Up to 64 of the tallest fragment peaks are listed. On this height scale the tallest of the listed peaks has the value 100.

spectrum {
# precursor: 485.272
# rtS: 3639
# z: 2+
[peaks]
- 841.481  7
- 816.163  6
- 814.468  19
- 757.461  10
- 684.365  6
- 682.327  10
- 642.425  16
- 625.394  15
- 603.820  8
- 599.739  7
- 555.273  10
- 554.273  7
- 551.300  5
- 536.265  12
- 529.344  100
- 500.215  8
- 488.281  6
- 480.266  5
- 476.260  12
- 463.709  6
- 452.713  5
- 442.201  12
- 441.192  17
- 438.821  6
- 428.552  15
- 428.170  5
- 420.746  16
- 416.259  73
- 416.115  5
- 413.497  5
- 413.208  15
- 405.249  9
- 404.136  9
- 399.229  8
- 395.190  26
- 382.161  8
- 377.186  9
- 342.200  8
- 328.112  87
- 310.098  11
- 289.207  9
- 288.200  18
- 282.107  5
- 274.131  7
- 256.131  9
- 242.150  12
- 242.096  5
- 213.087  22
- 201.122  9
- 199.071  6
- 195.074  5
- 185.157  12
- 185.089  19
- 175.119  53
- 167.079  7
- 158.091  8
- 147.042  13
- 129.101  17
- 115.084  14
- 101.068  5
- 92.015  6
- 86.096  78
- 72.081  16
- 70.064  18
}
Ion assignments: y1 +R 175.119; y2 +L 288.200; y3 +Q 416.259; y4 +L 529.344; y5 +I 642.425; y6 +D 757.461; y7 +G 814.468; b2 +(+26)-EG 213.087; b3 +D 328.112; b4 +I 441.192; b5 +L 554.273; b6 +Q 682.327; y1-NH3 158.091; y3-NH3 399.229; y5-NH3 625.394; b2-H2O 195.074; b3-H2O 310.098; b5-H2O 536.265; a2 185.089; prec-H2O^2 476.260; int. LQ 242.150; int. DIL 342.200; Imm-L/I 86.096
Assignment: (+26)-EGDILQLR (probable)
Explained intensity: 62%
Protein: Small ribosomal subunit protein eS28 (rps28E, I3R866)
Precursor neutral mass: 968.529 Da
Residues whose order the peaks leave open: none

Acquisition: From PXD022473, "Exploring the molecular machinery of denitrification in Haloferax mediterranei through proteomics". The sample derives from Haloferax mediterranei ATCC 33500. The sample: strain: R-4 (ATCC 33500); material: membrane fraction (detergent micelles); genotype: wild type; treatment: anaerobic with 50 mM nitrate (denitrifying); time: 6 days anaerobic incubation; medium: 20% salt water with 0.5% yeast extract; extract: Triton X-100 solubilised membrane proteins; method: reversed-phase peptide LC, positive ESI QTOF, Auto MS/MS. The digesting enzyme was trypsin. Fragmentation by CID.